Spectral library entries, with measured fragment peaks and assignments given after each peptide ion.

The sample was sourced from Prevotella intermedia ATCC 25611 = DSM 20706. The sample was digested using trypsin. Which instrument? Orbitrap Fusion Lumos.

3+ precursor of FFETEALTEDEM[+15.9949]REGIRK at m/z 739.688
mz[120.080] = 100 = immonium F
mz[129.102] = 72 = y1-H2O
mz[136.075] = 9
mz[147.113] = 8 = y1
mz[183.113] = 6
mz[200.139] = 39 = y3-NH3^2
mz[229.118] = 11
mz[231.097] = 6 = int(ET)
mz[244.165] = 8
mz[249.123] = 6 = int(FE-CO)
mz[256.166] = 11
mz[267.149] = 89 = a2
mz[277.118] = 9 = int(FE)
mz[281.197] = 14
mz[295.144] = 34 = b2
mz[299.208] = 25
mz[301.187] = 18
mz[342.130] = 6
mz[385.208] = 9
mz[424.187] = 7 = b3
mz[428.250] = 16
mz[464.251] = 17
mz[485.775] = 6 = y8-CH4SO^2
mz[513.340] = 7
mz[517.774] = 8 = y8^2
mz[541.335] = 9
mz[611.318] = 12
mz[658.334] = 7 = y11-CH4SO^2
mz[682.356] = 9
mz[686.347] = 7
mz[690.334] = 17 = y11^2
mz[704.876] = 9
mz[714.876] = 13 = y12-CH4SO^2
mz[718.346] = 6
mz[746.875] = 18 = y12^2
mz[750.394] = 21 = y13-CH4SO^2
mz[753.392] = 19
mz[782.393] = 26 = y13^2
mz[801.392] = 9
mz[814.916] = 16 = y14-CH4SO^2
mz[833.393] = 8
mz[833.891] = 10
mz[846.914] = 19 = y14^2
mz[856.919] = 6
mz[857.413] = 7
mz[865.439] = 36 = y15-CH4SO^2
mz[882.435] = 14
mz[888.429] = 7 = y15-H2O^2
mz[888.921] = 11 = y15-NH3^2
mz[897.438] = 40 = y15^2
mz[898.925] = 9
mz[920.955] = 16
mz[929.960] = 44 = y16-CH4SO^2
mz[931.952] = 8
mz[939.457] = 100
mz[952.954] = 16 = y16-H2O^2
mz[961.959] = 55 = y16^2
mz[1003.495] = 15 = y17-CH4SO^2
mz[1035.494] = 10 = y17^2
mz[1035.995] = 15 = y17^2 13C
mz[1052.541] = 57
mz[1163.570] = 8
mz[1181.583] = 66
mz[1280.652] = 64
Confidence: 0.99

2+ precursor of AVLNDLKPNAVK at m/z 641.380
mz[101.071] = 8
mz[110.071] = 21
mz[120.080] = 11
mz[129.102] = 58 = y1-H2O
mz[130.050] = 16
mz[130.086] = 22 = y1-NH3
mz[136.075] = 15
mz[143.118] = 70 = a2
mz[147.058] = 11
mz[147.076] = 41
mz[147.113] = 42 = y1
mz[171.113] = 70 = b2
mz[173.092] = 11
mz[175.119] = 11
mz[186.124] = 7
mz[197.128] = 7
mz[200.139] = 6 = int(LN-CO)
mz[201.087] = 11
mz[202.082] = 7 = int(ND-CO)
mz[212.103] = 14 = int(PN)
mz[214.155] = 13
mz[226.119] = 17
mz[228.134] = 14 = int(LN)
mz[230.077] = 7 = int(ND)
mz[239.114] = 16
mz[239.176] = 6
mz[246.181] = 11 = y2
mz[260.160] = 13
mz[283.140] = 15 = int(PNA)
mz[284.197] = 11 = b3
mz[297.156] = 11
mz[310.151] = 11
mz[311.172] = 14
mz[317.219] = 6 = y3
mz[343.161] = 33 = int(LND)
mz[382.209] = 18 = int(PNAV)
mz[410.240] = 10
mz[431.262] = 6 = y4
mz[439.220] = 6
mz[499.785] = 23 = y9^2
mz[510.303] = 14
mz[512.318] = 6
mz[513.267] = 14 = b5
mz[528.314] = 100 = y5
mz[556.326] = 56 = y10^2
mz[605.862] = 11 = y11^2
mz[656.409] = 24 = y6
mz[657.357] = 20
mz[709.390] = 10
mz[769.494] = 26 = y7
mz[774.891] = 7
mz[866.478] = 9
mz[884.520] = 27 = y8
mz[965.537] = 10 = b9
mz[970.493] = 7
mz[981.537] = 15 = y9-NH3
mz[998.563] = 45 = y9
mz[1025.559] = 7
mz[1036.580] = 7 = b10
mz[1081.520] = 6
mz[1094.623] = 9 = y10-NH3
mz[1111.646] = 32 = y10
mz[1139.547] = 6
mz[1238.622] = 7
Confidence: 0.99